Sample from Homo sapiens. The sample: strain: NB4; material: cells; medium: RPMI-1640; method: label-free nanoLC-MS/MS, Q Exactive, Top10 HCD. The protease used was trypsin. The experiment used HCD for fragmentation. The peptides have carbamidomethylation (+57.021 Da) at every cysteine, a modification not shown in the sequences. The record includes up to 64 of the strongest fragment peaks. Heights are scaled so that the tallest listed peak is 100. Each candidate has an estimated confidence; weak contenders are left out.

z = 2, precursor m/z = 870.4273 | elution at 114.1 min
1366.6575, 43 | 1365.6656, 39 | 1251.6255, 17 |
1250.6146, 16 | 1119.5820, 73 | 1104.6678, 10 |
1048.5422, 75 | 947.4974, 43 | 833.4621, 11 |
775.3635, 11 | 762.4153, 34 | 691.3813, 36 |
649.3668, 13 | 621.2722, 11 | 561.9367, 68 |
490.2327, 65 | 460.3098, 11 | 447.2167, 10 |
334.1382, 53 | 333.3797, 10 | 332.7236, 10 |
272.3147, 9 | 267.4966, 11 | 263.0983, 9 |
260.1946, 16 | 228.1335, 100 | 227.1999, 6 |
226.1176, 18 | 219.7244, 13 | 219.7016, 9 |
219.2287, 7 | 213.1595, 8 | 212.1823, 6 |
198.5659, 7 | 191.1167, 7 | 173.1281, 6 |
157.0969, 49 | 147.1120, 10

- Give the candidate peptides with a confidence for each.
  (+43.01)-LAFDMATNAACASLLK (0.99)

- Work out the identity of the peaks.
  147.1120  y1
157.0969  b1
228.1335  b2
260.1946  y2
334.1382  int. AFD
460.3098  y4
490.2327  b4
621.2722  b5
691.3813  y6
762.4153  y7
833.4621  y8
947.4974  y9
1048.5422  y10
1119.5820  y11
1250.6146  y12
1251.6255  y12 13C
1365.6656  y13
1366.6575  y13 13C

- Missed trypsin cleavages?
  Missed cleavages: none.